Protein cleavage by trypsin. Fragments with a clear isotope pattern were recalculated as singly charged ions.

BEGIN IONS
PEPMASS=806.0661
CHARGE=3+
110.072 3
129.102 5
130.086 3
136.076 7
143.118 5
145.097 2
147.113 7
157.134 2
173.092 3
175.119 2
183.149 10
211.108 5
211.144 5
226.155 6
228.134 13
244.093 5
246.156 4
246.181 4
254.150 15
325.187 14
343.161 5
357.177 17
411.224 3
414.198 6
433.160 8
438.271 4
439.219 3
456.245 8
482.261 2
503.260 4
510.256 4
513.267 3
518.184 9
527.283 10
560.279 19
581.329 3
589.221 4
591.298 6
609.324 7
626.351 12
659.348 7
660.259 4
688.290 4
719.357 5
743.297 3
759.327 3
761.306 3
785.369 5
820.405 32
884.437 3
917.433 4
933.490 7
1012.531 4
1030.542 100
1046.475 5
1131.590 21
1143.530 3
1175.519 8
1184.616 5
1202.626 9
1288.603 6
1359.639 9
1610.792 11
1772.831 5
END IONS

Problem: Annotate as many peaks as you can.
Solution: 129.102 y1-H2O, 130.086 y1-NH3, 145.097 internal-AT-CO, 147.113 y1, 173.092 internal-AT, 183.149 internal-PI-CO, 211.108 b2-NH3, 211.144 internal-PI, 228.134 b2, 244.093 internal-NE, 246.181 y2, 343.161 internal-NEV, 357.177 b3, 414.198 internal-NEVA, 439.219 b4-NH3, 456.245 b4, 510.256 b5-NH3, 527.283 b5, 591.298 y5, 609.324 b6-NH3, 626.351 b6, 719.357 y6, 820.405 y7, 933.490 y8, 1012.531 y9-H2O, 1030.542 y9, 1131.590 y10, 1143.530 b12, 1184.616 y11-H2O, 1202.626 y11, 1772.831 y18-H2O

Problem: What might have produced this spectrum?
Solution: LNEVAVGGSSNDAATPITQSEEVK (confidence 99%)